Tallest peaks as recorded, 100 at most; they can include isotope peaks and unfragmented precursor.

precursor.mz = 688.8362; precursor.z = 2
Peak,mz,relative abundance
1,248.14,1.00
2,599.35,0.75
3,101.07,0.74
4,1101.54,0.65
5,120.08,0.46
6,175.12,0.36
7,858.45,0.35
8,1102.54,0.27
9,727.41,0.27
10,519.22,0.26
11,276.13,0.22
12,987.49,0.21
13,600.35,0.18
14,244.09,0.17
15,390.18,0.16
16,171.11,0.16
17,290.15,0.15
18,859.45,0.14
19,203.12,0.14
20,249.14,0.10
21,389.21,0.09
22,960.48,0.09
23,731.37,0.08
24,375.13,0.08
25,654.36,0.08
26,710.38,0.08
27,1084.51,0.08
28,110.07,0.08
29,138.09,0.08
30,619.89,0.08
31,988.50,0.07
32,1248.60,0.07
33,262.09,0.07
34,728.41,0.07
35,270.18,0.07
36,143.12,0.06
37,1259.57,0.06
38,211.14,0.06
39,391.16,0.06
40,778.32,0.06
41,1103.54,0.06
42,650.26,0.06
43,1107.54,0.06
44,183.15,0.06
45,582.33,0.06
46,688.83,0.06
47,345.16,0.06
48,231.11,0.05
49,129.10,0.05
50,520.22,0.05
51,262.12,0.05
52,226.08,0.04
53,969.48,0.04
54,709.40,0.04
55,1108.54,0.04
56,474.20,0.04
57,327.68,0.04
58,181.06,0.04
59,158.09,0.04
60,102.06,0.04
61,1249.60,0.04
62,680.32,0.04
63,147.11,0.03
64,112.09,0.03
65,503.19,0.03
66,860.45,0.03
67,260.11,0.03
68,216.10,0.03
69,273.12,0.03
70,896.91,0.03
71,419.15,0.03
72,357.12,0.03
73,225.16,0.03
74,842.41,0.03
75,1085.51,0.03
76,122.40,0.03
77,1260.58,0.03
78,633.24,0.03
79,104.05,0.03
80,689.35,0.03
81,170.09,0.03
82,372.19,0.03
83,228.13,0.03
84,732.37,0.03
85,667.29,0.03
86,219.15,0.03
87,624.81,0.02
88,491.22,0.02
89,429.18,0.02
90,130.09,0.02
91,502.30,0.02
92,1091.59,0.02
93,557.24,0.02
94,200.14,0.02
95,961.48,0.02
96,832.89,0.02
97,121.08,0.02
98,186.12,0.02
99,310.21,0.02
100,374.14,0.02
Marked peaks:
101.07 a1
102.06 E immonium
104.05 M immonium
112.09 R-17 immonium
120.08 F immonium
121.08 F immonium 13C
158.09 y1-17
175.12 y1
183.15 int. PI-28
211.14 int. PI
216.10 int. NE-28
226.08 int. NE-18
244.09 int. NE
248.14 a2
249.14 a2 13C
260.11 int. MQ
262.12 int. FN
273.12 y2-17
276.13 b2
290.15 y2
310.21 int. PIV
357.12 int. NEM-18
372.19 y3-17
375.13 int. NEM
389.21 y3
390.18 b3
391.16 int. FNE
491.22 a4
502.30 y4
503.19 int. NEMQ
519.22 b4
520.22 b4 13C
582.33 y5-17
599.35 y5
600.35 y5 13C
624.81 y10^2
633.24 b5-17
650.26 b5
680.32 prec-17^2
688.83 prec^2
709.40 y6-18
710.38 y6-17
727.41 y6
728.41 y6 13C
778.32 b6
858.45 y7
859.45 y7 13C
860.45 y7 13C2
969.48 y8-18
987.49 y8
988.50 y8 13C
1084.51 y9-17
1085.51 y9-17 13C
1101.54 y9
1102.54 y9 13C
1103.54 y9 13C2
1248.60 y10
1249.60 y10 13C
Candidate sequences:
1) [Carbamidomethyl]-AFNEMQPIVDR, 85%
Chemical formula: C59H93N17O19S; Calculated mass: 1375.6554 Da; Precursor mass error: +1.8 ppm; Intensity explained: 80%; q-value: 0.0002; Precursor neutral mass: 1375.658 Da; Order taken from the database: none

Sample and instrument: Cleaved with trypsin. Ion dissociation was performed by HCD.